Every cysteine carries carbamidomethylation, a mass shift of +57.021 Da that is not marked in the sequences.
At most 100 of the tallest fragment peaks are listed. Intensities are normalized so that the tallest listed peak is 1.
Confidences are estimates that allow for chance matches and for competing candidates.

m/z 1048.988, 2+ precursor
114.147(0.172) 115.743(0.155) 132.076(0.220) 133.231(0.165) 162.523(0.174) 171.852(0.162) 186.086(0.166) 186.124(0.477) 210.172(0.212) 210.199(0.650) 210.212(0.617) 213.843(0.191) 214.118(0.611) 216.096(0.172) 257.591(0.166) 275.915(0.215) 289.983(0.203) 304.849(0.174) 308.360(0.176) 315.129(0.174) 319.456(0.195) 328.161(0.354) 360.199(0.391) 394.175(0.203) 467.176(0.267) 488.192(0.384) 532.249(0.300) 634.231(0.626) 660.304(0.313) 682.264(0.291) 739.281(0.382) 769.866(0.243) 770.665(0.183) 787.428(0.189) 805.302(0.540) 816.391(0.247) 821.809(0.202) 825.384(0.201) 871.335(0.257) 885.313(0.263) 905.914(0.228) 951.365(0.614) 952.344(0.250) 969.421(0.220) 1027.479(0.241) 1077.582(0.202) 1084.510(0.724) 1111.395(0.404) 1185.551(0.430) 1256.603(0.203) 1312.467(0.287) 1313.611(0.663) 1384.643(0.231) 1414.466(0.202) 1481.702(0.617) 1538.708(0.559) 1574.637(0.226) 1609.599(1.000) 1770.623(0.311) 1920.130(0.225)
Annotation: y11 at 1084.510, y14 at 1313.611, y16 at 1481.702, y17 at 1538.708, y12 at 1185.551, y3 at 360.199, y6 at 660.304, y5 at 532.249, y8 at 816.391, y17 2+ at 769.866, y10 at 1027.479, y15 at 1384.643, y20 2+ at 905.914, y13 at 1256.603, y18-NH3 2+ at 825.384, b2 at 186.086
Possible identities:
1) GQTGSQGPAGATGPNGVQGDQGR [99%]
Modified residues: none
Theoretical neutral mass: 2095.9631 Da
Share of listed intensity explained: 30%
Bonds covered: 14 of 22
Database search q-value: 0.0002
Order not shown by the fragments: G1-Q2, G4-Q6, P14-N15, G16-V17, G19-D20, Q21-R23

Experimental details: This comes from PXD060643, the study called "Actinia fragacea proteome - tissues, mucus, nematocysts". Organism of origin: Actinia fragacea. Experimental condition: extract: SDT buffer protein extract, trypsin digest. Digestion enzyme: trypsin. The instrument was Q Exactive HF.